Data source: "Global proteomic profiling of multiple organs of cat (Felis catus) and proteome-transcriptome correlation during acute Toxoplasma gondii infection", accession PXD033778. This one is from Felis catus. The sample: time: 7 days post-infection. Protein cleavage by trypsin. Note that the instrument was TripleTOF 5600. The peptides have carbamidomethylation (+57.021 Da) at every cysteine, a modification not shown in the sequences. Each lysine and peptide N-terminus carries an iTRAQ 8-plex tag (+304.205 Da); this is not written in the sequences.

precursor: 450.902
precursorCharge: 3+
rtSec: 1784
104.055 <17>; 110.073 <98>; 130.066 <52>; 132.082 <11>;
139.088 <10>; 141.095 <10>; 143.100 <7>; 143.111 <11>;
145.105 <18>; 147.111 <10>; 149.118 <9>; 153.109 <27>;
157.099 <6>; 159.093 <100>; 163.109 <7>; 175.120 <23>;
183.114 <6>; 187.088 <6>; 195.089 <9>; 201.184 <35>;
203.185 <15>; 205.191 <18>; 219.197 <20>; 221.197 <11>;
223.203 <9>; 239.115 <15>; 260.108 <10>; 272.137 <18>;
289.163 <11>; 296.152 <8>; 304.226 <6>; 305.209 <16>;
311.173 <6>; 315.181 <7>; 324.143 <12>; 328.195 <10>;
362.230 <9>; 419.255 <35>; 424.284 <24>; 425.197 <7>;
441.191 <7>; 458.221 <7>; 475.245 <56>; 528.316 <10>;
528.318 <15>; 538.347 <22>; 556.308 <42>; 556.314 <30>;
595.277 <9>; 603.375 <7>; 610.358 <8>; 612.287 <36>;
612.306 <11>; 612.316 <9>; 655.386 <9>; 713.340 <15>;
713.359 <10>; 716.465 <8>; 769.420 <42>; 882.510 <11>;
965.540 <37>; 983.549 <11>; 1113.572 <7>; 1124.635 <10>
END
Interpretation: FWTHWNR
Match confidence: confident, 99%
Mods: only the fixed ones; Chemical formula: C58[13C]7H87N18[15N]O13; Monoisotopic mass: 1349.6936 Da; Explained intensity: 32%; Bonds covered: 5 of 6; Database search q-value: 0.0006; Taxon: Felis catus; Measured neutral mass: 1349.684 Da
Matched peaks: imm H at 110.073 | imm W at 159.093 | y1+ at 175.120 | y2-NH3+ at 272.137 | y2+ at 289.163 | a1+ at 424.284 | internal WTH at 425.197 | y3-NH3+ at 458.221 | y3+ at 475.245 | y4-NH3+ at 595.277 | y4+ at 612.306 | y5+ at 713.359